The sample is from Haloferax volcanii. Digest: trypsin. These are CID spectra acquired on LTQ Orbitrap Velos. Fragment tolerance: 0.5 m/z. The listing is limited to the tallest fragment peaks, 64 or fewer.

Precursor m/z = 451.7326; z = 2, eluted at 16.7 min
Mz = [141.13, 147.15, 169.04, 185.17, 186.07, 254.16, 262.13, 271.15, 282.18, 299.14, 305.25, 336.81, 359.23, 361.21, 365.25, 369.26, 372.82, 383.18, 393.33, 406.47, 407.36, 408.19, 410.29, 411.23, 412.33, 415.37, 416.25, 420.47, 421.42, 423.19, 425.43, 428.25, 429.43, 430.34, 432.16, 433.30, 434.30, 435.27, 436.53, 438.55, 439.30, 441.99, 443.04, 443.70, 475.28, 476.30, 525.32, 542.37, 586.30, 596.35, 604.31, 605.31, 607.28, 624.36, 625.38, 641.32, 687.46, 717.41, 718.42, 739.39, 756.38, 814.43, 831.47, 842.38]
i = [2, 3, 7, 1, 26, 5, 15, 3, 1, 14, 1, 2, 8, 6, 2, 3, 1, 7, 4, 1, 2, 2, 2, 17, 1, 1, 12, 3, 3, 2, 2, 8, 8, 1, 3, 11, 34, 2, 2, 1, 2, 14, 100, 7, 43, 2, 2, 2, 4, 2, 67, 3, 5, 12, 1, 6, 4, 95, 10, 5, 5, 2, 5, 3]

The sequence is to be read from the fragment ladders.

Converting the precursor at m/z 451.7326 (2+) to neutral mass gives 901.451 Da.

Stepping through the y ions from the C-terminus, beginning from water plus a proton (19.018):
y1 147.15: +128.13 = K/Q
y2 262.13: +114.98 = D
y3 361.21: +99.08 = V
y4 475.28: +114.07 = N
y5 604.31: +129.03 = E
y6 717.41: +113.10 = L/I
y7 831.47: +114.06 = N
From the final y ion to the full peptide (MH+): 70.99 = A

With a proton (1.007) as the starting point, the b ladder from the N-terminus reads:
b2 186.07: +185.06 = a gap that could be A + N, or G + K/Q
b3 299.14: +113.07 = L/I
b4 428.25: +129.11 = E
b6 641.32: +213.07 = a gap that could be G + R, or N + V
b7 756.38: +115.06 = D
MH+ - H2O - last b ion: 128.07 = K/Q

The matching peptide is ANLENVDK; 901.451 Da is its calculated mass. Caveat: nothing in these steps tells L from I or K from Q.

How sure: 0.99
Peaks accounted for:
147.15  y1
262.13  y2
361.21  y3
475.28  y4
604.31  y5
717.41  y6
359.23  y6^2+
831.47  y7
416.25  y7^2+
186.07  b2
299.14  b3
428.25  b4
641.32  b6
756.38  b7
586.30  y5-18
169.04  b2-17
411.23  b4-17
525.32  b5-17
624.36  b6-17
739.39  b7-17
271.15  a3
443.04  precursor-18^2+
412.33  b4-17 M+1
476.30  y4 M+1
605.31  y5 M+1
625.38  b6-17 M+1
718.42  y6 M+1